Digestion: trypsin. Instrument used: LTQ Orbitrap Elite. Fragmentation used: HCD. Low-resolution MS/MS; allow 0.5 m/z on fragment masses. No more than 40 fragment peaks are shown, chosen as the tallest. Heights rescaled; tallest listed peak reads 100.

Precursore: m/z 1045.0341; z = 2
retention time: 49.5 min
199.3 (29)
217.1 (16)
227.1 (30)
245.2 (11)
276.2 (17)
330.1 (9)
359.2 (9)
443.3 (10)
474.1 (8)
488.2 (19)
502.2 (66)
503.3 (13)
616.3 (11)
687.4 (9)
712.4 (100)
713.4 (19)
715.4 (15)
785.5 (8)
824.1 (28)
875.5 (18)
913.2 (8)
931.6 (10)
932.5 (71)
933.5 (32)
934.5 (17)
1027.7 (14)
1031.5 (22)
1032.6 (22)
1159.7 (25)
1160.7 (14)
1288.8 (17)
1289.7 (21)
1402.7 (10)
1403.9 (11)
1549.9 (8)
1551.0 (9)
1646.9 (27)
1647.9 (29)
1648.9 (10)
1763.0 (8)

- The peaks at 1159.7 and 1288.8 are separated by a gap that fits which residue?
  Gap of 129.1 observed, consistent with residue mass 129.0 for glutamate (E).

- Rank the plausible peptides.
  ILTDPFNEQVGYPLPETR [99%]

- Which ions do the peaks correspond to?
  276.2 y2 +TR, 502.2 y4 +PE, 712.4 y6 +PL, 875.5 y7 +Y, 932.5 y8 +G, 1031.5 y9 +V, 1159.7 y10 +Q, 1288.8 y11 +E, 1402.7 y12 +N, 1549.9 y13 +F, 1646.9 y14 +P, 824.1 y14²⁺, 227.1 b2 +IL, 443.3 b4 +TD, 687.4 b6 +PF, 199.3 a2, 503.3 y4 iso1, 713.4 y6 iso1, 933.5 y8 iso1, 1160.7 y10 iso1, 1551.0 y13 iso1, 1647.9 y14 iso1